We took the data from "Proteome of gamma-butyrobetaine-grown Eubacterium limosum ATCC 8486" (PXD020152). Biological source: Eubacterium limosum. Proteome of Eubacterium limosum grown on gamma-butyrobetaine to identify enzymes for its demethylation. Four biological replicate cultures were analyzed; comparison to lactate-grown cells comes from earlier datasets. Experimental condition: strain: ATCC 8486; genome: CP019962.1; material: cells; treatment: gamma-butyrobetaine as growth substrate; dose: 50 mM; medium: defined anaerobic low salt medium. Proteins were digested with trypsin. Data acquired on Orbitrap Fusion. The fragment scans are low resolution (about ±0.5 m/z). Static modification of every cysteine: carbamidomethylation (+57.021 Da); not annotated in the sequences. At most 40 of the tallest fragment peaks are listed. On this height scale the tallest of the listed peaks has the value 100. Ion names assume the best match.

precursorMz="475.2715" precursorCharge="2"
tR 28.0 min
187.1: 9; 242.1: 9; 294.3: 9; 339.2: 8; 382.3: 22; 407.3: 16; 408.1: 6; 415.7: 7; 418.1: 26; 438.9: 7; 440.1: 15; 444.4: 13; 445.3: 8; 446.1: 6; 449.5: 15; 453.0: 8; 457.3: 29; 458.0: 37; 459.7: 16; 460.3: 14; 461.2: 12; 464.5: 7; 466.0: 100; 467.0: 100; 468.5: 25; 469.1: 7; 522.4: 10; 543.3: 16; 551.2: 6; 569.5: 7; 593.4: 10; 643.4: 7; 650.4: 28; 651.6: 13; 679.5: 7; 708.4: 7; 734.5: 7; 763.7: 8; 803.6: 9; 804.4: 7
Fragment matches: 294.3 is y2 +FK; 407.3 is y3 +I; 522.4 is y4 +D; 650.4 is y5 +K; 763.7 is y6 +L; 382.3 is y6++; 418.1 is y7++ +A; 187.1 is b2 +DA; 543.3 is b5 +LKD; 803.6 is b7 +IF; 466.0 is p-H2O++; 651.6 is y5 M+1
Interpretation: DALKDIFK [0.99]
Modifications: none; Molecular formula: C44H72N10O13; Calculated mass: 948.5280 Da; Precursor mass error: +0.4 ppm; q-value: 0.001; From protein: Chromosomal replication initiator protein DnaA (dnaA, A0ABT5UTZ1); Location: 341-348; Taxon: Eubacterium limosum; Measured neutral mass: 948.528 Da; Order not fixed by the main ion series: none